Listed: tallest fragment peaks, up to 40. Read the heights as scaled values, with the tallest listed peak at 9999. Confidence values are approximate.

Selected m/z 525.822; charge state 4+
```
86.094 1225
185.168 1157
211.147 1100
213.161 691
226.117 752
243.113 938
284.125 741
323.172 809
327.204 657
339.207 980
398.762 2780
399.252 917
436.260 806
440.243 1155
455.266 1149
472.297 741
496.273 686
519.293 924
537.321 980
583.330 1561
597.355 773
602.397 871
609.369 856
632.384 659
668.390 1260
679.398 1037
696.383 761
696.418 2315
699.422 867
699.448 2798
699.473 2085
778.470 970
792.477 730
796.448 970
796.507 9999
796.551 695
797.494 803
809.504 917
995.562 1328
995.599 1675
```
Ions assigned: 86.094 imm(L/I), 185.168 a2, 211.147 PL internal, 213.161 b2, 243.113 NQ internal, 284.125 ADP internal, 323.172 PPQ internal, 327.204 b3, 339.207 PQL internal, 398.762 y7^2+, 436.260 PPQL internal, 455.266 b4, 583.330 b5, 602.397 y5, 632.384 PLVPPQ internal, 679.398 b6-17, 696.418 b6, 699.448 y6, 778.470 y7-18, 792.477 b7-17, 796.507 y7, 809.504 b7, 995.562 b9
Sequence: LVNQQLLADPLVPPQLTIK
How sure: confident, 99%
Also possible: none
Formula: C97H166N24O27
Calculated mass: 2099.2354 Da
Explained intensity: 68%
Bond coverage: 10 of 18
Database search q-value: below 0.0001
Species: Homo sapiens
Measured neutral mass: 2099.259 Da
Stretches of unproven order: L1-V2, A8-D9, P10-V12, Q15-K19

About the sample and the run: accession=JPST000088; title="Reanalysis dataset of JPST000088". The sample comes from Homo sapiens. The enzyme used for digestion was trypsin. Mass spectrometer used: TripleTOF 5600.